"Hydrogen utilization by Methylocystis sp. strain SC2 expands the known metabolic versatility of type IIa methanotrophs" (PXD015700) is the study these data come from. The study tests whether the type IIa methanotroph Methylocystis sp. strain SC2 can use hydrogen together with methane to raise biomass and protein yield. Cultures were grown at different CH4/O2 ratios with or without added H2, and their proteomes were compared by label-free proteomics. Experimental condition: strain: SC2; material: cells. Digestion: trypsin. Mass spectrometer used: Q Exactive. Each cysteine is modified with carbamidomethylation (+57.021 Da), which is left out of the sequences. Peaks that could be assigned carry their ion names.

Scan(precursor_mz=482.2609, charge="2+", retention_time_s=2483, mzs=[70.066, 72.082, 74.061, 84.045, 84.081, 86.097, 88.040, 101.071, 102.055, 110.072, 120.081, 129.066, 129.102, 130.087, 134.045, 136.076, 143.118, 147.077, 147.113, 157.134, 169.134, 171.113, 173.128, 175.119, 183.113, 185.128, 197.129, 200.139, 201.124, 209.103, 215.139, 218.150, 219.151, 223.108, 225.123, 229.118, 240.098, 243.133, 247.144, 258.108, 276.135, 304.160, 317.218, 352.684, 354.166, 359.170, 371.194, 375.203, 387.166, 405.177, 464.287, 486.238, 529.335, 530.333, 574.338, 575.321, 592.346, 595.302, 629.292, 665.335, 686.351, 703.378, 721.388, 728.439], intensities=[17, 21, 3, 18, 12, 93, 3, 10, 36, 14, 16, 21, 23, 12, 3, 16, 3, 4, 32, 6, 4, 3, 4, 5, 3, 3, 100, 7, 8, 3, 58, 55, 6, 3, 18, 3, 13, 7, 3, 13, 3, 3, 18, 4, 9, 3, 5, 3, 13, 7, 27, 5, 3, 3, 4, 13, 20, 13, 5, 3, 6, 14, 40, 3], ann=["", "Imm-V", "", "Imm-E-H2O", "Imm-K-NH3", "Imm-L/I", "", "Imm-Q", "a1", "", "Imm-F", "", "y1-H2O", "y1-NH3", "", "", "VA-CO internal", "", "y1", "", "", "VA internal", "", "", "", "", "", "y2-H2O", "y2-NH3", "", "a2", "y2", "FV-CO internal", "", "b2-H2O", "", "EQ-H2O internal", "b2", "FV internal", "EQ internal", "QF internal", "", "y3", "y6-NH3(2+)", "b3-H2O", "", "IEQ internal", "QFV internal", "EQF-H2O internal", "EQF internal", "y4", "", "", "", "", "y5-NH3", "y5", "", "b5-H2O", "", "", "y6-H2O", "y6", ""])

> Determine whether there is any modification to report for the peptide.
Nope.

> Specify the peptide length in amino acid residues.
The peptide has 8 residues.

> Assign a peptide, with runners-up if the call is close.
EIEQFVAK
Assignment confidence: 99%

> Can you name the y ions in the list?
y1, y2, y3, y4, y5 and y6.

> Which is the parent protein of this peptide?
Guanylate kinase (gmk, A0ABX6EJW6, Methylocystis rosea), residues 202 to 209.

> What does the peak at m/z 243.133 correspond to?
Assignment for m/z 243.133: b2, i.e. the first 2 residues (EI), charge 1+.

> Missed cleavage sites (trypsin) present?
No.